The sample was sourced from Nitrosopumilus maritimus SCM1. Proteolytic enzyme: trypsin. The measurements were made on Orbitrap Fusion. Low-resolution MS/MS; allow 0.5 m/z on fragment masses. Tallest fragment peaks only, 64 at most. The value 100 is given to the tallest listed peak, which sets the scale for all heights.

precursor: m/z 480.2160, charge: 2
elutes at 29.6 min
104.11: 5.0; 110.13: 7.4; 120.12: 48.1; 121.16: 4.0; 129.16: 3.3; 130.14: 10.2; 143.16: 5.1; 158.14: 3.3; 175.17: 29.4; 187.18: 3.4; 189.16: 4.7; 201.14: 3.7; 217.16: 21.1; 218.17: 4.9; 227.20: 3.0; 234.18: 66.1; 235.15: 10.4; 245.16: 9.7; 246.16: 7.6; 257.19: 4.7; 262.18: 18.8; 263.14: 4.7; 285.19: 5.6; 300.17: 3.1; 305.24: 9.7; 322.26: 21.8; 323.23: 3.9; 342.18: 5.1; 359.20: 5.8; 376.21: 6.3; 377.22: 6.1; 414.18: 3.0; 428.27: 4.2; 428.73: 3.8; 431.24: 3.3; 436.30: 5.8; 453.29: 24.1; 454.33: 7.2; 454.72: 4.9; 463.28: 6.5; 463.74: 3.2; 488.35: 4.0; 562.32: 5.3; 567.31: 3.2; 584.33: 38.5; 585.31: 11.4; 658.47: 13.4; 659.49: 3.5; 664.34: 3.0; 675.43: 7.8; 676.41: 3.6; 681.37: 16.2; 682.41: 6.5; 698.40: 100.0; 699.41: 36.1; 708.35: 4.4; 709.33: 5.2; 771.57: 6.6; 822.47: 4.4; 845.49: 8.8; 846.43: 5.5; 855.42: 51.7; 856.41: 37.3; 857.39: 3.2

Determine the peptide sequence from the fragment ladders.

A neutral mass of 958.417 Da follows from the precursor at m/z 480.2160 with charge 2+.

With water plus a proton (19.018) as the starting point, the y ladder from the C-terminus reads:
y1 175.17: +156.15 = R
y2 322.26: +147.09 = F
y3 453.29: +131.03 = M
y4 584.33: +131.04 = M
y5 698.40: +114.07 = N
y6 845.49: +147.09 = F
Spacing between the final y ion and MH+: 113.93 = N

b ladder as read from the N-terminus, with a proton (1.007) as the base:
b2 262.18: +261.17 = possibly C(+57.02) + T, or F + N, or M(+15.99) + N (order not shown)
b3 376.21: +114.03 = N

We match the spectrum to NFNMMFR, calculated mass 958.415 Da.

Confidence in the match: 99%
Peak labels: {"y1": 175.17, "y2": 322.26, "y3": 453.29, "y4": 584.33, "y5": 698.40, "y6": 845.49, "b2": 262.18, "b3": 376.21, "y1-NH3": 158.14, "y2-NH3": 305.24, "y3-NH3": 436.30, "y4-NH3": 567.31, "y5-NH3": 681.37, "b2-NH3": 245.16, "b3-NH3": 359.20, "a2": 234.18, "M immonium": 104.11, "F immonium": 120.12, "y3 13C": 454.33, "y4 13C": 585.31, "y5-NH3 13C": 682.41, "y5 13C": 699.41, "y6 13C": 846.43}